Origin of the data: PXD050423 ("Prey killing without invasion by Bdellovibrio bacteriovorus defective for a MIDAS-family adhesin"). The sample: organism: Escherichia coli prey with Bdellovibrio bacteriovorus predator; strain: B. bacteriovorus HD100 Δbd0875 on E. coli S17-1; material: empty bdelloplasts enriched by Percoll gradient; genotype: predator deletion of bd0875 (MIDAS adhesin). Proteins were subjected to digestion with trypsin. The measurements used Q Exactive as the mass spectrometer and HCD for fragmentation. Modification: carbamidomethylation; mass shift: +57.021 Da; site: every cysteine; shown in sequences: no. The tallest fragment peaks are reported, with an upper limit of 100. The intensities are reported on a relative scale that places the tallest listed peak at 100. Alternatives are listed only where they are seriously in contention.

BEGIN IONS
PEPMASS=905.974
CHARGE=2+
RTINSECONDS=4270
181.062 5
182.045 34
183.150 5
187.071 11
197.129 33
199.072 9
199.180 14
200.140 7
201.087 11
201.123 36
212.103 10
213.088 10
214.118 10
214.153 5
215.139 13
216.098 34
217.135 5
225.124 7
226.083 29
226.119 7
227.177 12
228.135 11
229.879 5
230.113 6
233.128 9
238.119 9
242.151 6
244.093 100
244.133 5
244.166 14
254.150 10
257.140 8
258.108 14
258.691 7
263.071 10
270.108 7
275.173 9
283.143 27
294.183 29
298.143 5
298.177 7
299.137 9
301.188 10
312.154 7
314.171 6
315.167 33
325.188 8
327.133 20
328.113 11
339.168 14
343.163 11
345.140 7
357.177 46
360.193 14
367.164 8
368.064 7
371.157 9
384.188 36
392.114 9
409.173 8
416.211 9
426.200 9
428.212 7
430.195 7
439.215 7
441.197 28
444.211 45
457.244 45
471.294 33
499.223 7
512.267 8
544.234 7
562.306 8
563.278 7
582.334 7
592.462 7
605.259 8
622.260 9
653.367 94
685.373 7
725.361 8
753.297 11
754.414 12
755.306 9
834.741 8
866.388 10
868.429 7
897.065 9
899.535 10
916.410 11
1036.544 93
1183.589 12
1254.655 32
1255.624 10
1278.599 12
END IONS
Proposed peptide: TVNEIAFPANTPVYFK
Match confidence: very strong, 99%
Next best: none found
Mods: none
Chemical formula: C86H127N19O24
Calculated monoisotopic mass: 1809.9301 Da
Backbone bonds with an ion: 10 of 15
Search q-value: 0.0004
Precursor neutral mass: 1809.933 Da
Peak identities: 201.123 b2; 283.143 PAN internal; 294.183 y2; 298.143 b3-NH3; 298.177 TPV internal; 314.171 EIA internal; 315.167 b3; 339.168 NEI-H2O internal; 343.163 VNE internal; 357.177 NEI internal; 360.193 PVY internal; 384.188 PANT internal; 416.211 a4; 426.200 b4-H2O; 428.212 NEIA internal; 444.211 b4; 457.244 y3; 653.367 y5; 754.414 y6; 1036.544 y9; 1254.655 y11; 1255.624 b12